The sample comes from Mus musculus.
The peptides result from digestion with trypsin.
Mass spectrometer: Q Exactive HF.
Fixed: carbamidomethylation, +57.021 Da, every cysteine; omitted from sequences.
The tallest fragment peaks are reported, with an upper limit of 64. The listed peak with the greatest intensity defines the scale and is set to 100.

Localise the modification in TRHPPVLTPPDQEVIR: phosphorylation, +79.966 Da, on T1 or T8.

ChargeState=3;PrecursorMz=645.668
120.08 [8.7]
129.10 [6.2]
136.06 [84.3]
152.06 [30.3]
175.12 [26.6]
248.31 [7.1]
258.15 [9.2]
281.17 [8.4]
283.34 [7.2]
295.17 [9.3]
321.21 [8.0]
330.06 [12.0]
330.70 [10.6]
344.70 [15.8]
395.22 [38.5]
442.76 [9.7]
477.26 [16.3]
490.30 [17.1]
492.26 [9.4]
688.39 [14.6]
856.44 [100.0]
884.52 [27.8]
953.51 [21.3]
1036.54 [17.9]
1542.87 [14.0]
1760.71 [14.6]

b6++ at 344.70, b3 at 395.22 and b6 at 688.39 can be matched with the modification on T8, but not with it on T1. The answer is T8, corresponding to TRHPPVLT[Phospho]PPDQEVIR.

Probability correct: 0.99
Interpreted peaks:
  175.12 y1
  856.44 y7
  953.51 y8
  477.26 y8++
  258.15 b2
  395.22 b3
  295.17 b5++
  688.39 b6
  344.70 b6++
  1036.54 y9-H3PO4
  884.52 b8-H3PO4
  442.76 b8-H3PO4++